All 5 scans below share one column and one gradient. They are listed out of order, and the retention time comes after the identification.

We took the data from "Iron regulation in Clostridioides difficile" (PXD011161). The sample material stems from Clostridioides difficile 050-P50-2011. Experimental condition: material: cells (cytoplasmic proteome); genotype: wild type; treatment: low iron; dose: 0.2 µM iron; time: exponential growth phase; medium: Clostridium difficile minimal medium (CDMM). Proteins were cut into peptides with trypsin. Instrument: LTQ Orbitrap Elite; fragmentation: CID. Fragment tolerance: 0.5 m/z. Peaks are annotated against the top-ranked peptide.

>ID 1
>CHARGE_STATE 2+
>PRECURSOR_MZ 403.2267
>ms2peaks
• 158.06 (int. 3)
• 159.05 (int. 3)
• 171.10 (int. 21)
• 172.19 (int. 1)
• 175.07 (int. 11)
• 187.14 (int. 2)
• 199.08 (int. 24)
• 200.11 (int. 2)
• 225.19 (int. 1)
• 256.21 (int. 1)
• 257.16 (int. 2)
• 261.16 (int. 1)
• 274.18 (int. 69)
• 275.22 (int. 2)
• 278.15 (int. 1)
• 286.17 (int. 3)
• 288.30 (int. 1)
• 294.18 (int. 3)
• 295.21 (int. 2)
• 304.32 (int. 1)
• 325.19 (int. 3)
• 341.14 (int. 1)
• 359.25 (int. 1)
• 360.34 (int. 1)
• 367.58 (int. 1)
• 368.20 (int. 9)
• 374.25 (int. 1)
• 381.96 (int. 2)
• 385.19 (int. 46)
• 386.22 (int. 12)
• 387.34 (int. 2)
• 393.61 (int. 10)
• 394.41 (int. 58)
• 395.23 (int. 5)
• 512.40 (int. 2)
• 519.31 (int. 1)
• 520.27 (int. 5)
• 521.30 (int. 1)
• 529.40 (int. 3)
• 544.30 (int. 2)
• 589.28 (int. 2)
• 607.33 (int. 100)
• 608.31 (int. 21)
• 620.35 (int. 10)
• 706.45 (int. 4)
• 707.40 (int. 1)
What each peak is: {"y(2)": 294.18, "y(4)": 520.27, "y(5)": 607.33, "y(6)": 706.45, "b(2)": 199.08, "b(3)": 286.17, "y(5)-H2O": 589.28, "a(2)": 171.10, "precursor-H2O++": 394.41, "y(4) isotope": 521.30, "y(5) isotope": 608.31, "y(6) isotope": 707.40}
Proposed peptide: VVSPEFK
How sure: 90%
Elution time: 30.4 minutes

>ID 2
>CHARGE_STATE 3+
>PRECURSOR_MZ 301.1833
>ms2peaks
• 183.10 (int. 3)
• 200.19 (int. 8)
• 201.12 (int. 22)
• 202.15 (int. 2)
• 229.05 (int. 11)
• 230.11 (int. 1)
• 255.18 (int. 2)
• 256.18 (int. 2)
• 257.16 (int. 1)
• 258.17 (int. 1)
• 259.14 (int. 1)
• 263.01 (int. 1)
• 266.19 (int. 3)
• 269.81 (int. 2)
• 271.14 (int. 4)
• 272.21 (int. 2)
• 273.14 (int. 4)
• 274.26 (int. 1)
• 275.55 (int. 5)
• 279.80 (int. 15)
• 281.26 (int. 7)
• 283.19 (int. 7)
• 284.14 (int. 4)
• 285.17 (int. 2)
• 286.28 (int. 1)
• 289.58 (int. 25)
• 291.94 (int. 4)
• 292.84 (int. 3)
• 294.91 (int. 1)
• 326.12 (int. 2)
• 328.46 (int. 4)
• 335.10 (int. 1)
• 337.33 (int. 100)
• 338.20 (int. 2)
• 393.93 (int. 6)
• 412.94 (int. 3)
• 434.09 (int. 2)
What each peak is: {"y(5)++": 279.80, "y(6)++": 337.33, "y(7)++": 393.93, "b(2)": 229.05, "b(4)++ or a(2)": 201.12}
Proposed peptide: DLDGILKK
How sure: 99%
Elution time: 43.1 minutes

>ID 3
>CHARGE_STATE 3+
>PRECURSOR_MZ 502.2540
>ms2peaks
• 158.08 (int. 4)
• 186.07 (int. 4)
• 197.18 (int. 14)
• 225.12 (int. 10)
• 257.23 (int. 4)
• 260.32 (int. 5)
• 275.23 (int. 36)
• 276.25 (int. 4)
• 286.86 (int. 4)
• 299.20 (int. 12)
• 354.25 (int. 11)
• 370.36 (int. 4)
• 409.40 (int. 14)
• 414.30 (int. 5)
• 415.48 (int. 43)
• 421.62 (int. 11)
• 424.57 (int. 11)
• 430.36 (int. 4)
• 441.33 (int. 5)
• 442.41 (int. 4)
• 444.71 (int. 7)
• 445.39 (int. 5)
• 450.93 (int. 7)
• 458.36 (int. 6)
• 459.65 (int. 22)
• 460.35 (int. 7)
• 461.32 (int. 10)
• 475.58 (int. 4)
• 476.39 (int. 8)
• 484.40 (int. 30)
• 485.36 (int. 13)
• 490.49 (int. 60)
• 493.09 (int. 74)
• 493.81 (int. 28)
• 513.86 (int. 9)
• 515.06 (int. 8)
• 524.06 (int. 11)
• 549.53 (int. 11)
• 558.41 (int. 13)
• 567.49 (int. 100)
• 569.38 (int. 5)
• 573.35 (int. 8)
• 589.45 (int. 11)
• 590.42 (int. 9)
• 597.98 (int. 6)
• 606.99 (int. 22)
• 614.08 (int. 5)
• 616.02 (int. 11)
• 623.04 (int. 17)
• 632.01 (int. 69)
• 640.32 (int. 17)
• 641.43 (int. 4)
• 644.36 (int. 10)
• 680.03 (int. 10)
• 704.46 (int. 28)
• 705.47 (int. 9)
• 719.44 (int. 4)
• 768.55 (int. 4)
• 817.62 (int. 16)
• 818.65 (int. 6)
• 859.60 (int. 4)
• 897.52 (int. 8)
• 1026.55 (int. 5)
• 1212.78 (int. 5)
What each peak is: {"y(2)": 275.23, "y(4)": 461.32, "y(6)": 719.44, "y(7)++": 424.57, "y(9)++": 524.06, "y(10)++": 567.49, "y(11)++": 632.01, "y(11)+++": 421.62, "b(8)++": 458.36, "b(11)++": 616.02, "b(12)++": 680.03, "y(2)-H2O": 257.23, "y(5)-NH3": 573.35, "y(8)-H2O++": 450.93, "y(11)-H2O++": 623.04, "b(2)-H2O": 225.12, "b(3)-H2O": 354.25, "b(4)-H2O": 441.33, "b(5)-H2O": 569.38, "b(6)-H2O": 640.32, "b(8)-H2O": 897.52, "b(9)-H2O": 1026.55, "b(9)-H2O++": 513.86, "b(10)-H2O++": 549.53, "b(11)-H2O++": 606.99, "y(8)++ or y(12)+++": 459.65, "b(10)++ or y(10)-H2O++": 558.41, "b(6)-H2O isotope": 641.43}
Proposed peptide: EIESQAKEEADKK
How sure: 99%
Elution time: 19.8 minutes

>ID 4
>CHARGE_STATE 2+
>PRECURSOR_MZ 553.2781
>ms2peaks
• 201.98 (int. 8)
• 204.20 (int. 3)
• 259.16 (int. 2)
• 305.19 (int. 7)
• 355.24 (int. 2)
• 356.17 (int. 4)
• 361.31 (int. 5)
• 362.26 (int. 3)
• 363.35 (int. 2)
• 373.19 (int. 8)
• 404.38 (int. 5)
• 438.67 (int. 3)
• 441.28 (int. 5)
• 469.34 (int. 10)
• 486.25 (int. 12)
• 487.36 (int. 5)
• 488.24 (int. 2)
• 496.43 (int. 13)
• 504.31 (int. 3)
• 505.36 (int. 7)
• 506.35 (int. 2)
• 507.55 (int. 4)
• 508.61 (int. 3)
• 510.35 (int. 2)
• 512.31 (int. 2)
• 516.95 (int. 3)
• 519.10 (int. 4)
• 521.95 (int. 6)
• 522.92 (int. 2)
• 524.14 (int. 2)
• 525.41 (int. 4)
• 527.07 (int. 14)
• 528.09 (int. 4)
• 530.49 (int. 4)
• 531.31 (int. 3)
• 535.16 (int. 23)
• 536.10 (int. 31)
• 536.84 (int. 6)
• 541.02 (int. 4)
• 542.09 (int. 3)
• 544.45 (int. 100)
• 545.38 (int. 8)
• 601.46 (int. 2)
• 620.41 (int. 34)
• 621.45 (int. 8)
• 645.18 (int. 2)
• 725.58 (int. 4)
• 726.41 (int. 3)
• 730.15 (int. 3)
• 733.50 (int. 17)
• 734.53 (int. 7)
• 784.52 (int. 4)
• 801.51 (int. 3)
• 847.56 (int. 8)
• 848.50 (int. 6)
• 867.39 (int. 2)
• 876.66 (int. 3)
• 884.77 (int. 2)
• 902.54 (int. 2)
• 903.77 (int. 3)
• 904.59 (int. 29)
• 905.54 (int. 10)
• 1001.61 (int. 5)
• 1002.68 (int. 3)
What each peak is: {"y(2)": 204.20, "y(3)": 305.19, "y(4)": 404.38, "y(5)": 505.36, "y(6)": 620.41, "y(7)": 733.50, "y(8)": 847.56, "y(9)": 904.59, "y(10)++": 496.43, "b(3)": 259.16, "b(4)": 373.19, "b(5)": 486.25, "b(8)": 801.51, "b(9)": 902.54, "b(4)-H2O": 355.24, "b(4)-NH3": 356.17, "b(5)-NH3": 469.34, "precursor-H2O++": 544.45, "y(5) isotope": 506.35, "y(6) isotope": 621.45, "y(7) isotope": 734.53, "y(9) isotope": 905.54}
Proposed peptide: NSGNIDTVTGK
How sure: 99%
Elution time: 23.5 minutes

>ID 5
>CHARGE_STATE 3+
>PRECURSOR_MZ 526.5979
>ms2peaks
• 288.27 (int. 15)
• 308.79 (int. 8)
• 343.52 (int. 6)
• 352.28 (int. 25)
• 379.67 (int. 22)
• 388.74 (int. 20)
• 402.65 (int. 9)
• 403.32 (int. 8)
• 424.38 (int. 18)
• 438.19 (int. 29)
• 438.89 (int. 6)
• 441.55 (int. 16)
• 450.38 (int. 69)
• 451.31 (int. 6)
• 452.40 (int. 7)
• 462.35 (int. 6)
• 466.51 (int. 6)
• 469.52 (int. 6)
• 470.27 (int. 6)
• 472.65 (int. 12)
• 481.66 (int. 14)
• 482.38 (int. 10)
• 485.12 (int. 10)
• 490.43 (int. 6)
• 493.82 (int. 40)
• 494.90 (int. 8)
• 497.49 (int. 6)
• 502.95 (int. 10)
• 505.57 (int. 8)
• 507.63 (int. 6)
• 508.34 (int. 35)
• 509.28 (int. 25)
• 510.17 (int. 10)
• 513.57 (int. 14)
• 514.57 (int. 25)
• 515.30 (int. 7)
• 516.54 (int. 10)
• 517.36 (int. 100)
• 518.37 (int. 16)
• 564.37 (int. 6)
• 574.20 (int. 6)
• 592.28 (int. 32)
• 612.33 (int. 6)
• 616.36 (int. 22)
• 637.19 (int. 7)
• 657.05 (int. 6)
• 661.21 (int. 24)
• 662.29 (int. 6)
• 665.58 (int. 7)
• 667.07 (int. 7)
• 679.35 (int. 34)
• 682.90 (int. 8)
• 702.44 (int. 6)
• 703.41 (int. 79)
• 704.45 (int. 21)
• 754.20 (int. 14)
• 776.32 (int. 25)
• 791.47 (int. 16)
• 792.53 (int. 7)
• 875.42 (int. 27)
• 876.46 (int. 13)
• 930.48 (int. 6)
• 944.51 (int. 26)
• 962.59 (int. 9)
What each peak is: {"y(2)": 288.27, "y(3)": 403.32, "y(4)": 517.36, "y(5)": 616.36, "y(5)++": 308.79, "y(6)": 703.41, "y(6)++": 352.28, "y(8)++": 450.38, "y(9)++": 493.82, "y(12)++": 665.58, "b(5)": 592.28, "b(6)": 679.35, "b(7)": 776.32, "b(7)++": 388.74, "b(8)": 875.42, "b(8)++": 438.19, "b(9)": 962.59, "b(9)++": 481.66, "b(13)++": 702.44, "b(5)-H2O": 574.20, "b(7)-H2O++": 379.67, "b(9)-H2O": 944.51, "y(4) isotope": 518.37, "y(6) isotope": 704.45, "b(8) isotope": 876.46}
Proposed peptide: FTDDISPVSVNDIR
How sure: 99%
Elution time: 56.9 minutes